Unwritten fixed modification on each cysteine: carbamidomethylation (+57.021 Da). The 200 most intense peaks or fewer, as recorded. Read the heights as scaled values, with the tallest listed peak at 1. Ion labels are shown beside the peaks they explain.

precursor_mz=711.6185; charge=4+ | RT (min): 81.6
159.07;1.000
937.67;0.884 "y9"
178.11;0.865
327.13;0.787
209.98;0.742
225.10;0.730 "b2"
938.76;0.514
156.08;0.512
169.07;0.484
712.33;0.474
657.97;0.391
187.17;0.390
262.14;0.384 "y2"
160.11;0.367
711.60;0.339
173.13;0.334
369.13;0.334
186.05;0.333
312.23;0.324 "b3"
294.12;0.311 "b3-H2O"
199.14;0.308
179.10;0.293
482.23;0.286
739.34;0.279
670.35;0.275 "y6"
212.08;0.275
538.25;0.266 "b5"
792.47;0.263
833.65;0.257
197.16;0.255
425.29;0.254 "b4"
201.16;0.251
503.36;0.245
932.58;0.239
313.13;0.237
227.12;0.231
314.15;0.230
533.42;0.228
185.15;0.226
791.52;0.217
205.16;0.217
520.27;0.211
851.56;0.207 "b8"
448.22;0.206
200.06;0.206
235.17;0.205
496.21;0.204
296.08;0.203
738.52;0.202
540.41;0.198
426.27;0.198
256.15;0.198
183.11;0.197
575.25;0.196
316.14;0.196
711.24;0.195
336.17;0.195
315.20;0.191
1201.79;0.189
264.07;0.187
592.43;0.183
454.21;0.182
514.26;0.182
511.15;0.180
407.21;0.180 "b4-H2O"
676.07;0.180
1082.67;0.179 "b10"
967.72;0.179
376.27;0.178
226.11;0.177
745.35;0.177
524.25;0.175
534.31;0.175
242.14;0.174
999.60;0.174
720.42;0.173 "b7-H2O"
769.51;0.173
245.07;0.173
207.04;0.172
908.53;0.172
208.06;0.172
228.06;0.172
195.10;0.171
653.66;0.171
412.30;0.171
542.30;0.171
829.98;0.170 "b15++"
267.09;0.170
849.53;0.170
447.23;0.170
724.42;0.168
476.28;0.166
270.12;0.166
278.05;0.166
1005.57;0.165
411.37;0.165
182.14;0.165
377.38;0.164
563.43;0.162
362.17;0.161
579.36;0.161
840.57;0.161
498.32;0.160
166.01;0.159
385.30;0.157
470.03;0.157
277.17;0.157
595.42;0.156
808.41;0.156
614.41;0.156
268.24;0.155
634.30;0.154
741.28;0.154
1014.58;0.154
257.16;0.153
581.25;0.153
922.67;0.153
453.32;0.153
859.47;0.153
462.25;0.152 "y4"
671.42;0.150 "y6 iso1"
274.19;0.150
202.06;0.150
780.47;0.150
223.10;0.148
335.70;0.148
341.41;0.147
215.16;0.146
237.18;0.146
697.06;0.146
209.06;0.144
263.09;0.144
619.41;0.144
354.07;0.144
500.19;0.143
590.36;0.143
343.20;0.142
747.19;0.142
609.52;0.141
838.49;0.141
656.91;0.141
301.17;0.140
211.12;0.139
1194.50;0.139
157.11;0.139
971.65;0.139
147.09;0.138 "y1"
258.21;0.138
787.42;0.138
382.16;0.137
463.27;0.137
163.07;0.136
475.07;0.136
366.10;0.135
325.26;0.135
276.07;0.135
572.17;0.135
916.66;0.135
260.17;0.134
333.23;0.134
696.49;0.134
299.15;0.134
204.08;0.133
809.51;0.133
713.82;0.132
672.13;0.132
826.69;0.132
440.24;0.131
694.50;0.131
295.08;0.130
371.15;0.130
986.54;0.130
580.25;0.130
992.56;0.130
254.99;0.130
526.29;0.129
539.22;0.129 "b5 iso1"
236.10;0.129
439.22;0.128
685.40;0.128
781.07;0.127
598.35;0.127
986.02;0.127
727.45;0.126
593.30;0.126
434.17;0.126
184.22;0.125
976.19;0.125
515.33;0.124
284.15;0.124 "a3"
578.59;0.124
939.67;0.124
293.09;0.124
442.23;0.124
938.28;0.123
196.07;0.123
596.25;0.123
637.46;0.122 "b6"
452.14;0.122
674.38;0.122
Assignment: SHSLLVTLACHLPNDFTPAVHASLDK [0.99]
Elemental formula: C126H199N35O38S
Calculated mass: 2842.4436 Da
Precursor mass error: +0.5 ppm
Matched intensity: 13%
Backbone bonds with an ion: 13 of 25
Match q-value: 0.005
Residues the ladder does not order: S1-H2, T7-L8, A9-C10, H11-D15, F16-T17, P18-V20, H21-A22, S23-L24

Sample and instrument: Digestion of the proteins employed trypsin. For these spectra the fragmentation method was HCD. Low-resolution MS/MS; allow 0.5 m/z on fragment masses.